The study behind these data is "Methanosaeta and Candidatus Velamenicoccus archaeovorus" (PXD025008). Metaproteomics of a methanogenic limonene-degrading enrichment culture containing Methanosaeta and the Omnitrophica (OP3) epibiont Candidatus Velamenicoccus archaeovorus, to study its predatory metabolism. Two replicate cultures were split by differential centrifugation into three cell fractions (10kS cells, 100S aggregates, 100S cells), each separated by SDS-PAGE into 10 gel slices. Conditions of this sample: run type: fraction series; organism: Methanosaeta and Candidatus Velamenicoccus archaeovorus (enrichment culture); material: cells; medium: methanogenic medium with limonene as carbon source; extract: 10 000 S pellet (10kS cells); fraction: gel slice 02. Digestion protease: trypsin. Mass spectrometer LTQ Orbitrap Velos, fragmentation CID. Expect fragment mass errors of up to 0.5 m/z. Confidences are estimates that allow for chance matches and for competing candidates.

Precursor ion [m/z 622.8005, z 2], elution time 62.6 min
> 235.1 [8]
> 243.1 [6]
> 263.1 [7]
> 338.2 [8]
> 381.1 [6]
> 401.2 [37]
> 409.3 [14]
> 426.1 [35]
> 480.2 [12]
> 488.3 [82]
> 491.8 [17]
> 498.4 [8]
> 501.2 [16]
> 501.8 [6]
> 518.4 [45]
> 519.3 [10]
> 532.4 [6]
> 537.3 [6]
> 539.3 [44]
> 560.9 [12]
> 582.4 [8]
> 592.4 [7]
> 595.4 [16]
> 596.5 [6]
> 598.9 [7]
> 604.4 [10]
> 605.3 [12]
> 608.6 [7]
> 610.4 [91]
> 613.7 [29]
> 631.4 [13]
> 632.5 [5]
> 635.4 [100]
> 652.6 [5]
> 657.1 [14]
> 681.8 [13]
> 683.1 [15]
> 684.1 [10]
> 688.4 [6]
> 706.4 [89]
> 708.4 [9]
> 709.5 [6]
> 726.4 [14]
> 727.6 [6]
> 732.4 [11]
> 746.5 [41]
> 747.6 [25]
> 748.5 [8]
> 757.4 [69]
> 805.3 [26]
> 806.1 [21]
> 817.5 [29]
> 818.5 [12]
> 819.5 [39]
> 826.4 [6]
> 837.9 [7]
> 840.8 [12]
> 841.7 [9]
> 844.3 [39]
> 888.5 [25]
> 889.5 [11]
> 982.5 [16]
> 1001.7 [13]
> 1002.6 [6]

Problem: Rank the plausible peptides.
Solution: DFYLAFSPER
Probability correct: 99%

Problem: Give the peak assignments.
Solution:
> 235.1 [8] [a_2]
> 243.1 [6] [?]
> 263.1 [7] [b_2]
> 338.2 [8] [?]
> 381.1 [6] [?]
> 401.2 [37] [y_3]
> 409.3 [14] [?]
> 426.1 [35] [b_3]
> 480.2 [12] [?]
> 488.3 [82] [y_4]
> 491.8 [17] [y_8++]
> 498.4 [8] [?]
> 501.2 [16] [?]
> 501.8 [6] [?]
> 518.4 [45] [?]
> 519.3 [10] [?]
> 532.4 [6] [?]
> 537.3 [6] [?]
> 539.3 [44] [b_4]
> 560.9 [12] [?]
> 582.4 [8] [a_5]
> 592.4 [7] [b_5-H2O]
> 595.4 [16] [?]
> 596.5 [6] [?]
> 598.9 [7] [?]
> 604.4 [10] [?]
> 605.3 [12] [?]
> 608.6 [7] [?]
> 610.4 [91] [b_5]
> 613.7 [29] [parent-H2O++]
> 631.4 [13] [?]
> 632.5 [5] [?]
> 635.4 [100] [y_5]
> 652.6 [5] [?]
> 657.1 [14] [?]
> 681.8 [13] [?]
> 683.1 [15] [?]
> 684.1 [10] [?]
> 688.4 [6] [y_6-H2O]
> 706.4 [89] [y_6]
> 708.4 [9] [?]
> 709.5 [6] [?]
> 726.4 [14] [?]
> 727.6 [6] [?]
> 732.4 [11] [?]
> 746.5 [41] [?]
> 747.6 [25] [?]
> 748.5 [8] [?]
> 757.4 [69] [b_6]
> 805.3 [26] [?]
> 806.1 [21] [?]
> 817.5 [29] [?]
> 818.5 [12] [?]
> 819.5 [39] [y_7]
> 826.4 [6] [b_7-H2O]
> 837.9 [7] [?]
> 840.8 [12] [?]
> 841.7 [9] [?]
> 844.3 [39] [b_7]
> 888.5 [25] [?]
> 889.5 [11] [?]
> 982.5 [16] [y_8]
> 1001.7 [13] [?]
> 1002.6 [6] [?]

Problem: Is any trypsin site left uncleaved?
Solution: None present.

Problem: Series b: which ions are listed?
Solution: b2, b3, b4, b5, b6 and b7.

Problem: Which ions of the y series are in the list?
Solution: y3, y4, y5, y6, y7 and y8.

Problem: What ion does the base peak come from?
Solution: The peak at m/z 635.4 is y_5: the last 5 residues (FSPER), charge 1+.